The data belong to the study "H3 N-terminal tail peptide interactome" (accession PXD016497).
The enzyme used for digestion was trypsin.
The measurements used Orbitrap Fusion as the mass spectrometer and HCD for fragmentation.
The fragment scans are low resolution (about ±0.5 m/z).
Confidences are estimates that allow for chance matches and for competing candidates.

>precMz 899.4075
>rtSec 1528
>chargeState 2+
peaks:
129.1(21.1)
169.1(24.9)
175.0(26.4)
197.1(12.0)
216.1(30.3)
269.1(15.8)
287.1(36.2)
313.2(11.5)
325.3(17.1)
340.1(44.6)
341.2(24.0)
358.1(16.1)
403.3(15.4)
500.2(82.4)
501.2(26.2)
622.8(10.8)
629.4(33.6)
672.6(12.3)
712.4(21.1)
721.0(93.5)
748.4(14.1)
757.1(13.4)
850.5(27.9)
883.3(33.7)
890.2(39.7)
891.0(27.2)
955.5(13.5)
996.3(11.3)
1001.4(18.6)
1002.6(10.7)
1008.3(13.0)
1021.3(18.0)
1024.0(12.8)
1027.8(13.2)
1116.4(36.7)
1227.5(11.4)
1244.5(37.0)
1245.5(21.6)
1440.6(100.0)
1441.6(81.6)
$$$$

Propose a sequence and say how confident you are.
1. QSAAPVQDEQDEPPMR, probability 0.99

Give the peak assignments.
175.0 y1 | 216.1 b2 | 269.1 b3-18 | 287.1 b3 | 340.1 b4-18 | 358.1 b4 | 403.3 y3 | 500.2 y4 | 501.2 y4 M+1 | 622.8 y10^2 | 629.4 y5 | 672.6 y11^2 | 721.0 y12^2 | 890.2 precursor-18^2 | 1001.4 y8 | 1002.6 y8 M+1 | 1116.4 y9 | 1227.5 y10-17 | 1244.5 y10 | 1245.5 y10 M+1 | 1440.6 y12 | 1441.6 y12 M+1

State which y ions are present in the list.
y1, y3, y4, y5, y8, y9, y10, y11 and y12.

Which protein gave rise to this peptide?
DnaJ homolog subfamily C member 21 (dnajc21.L, A0A8J0VHD2), residues 538 to 553; number of other genes with the same peptide: 2.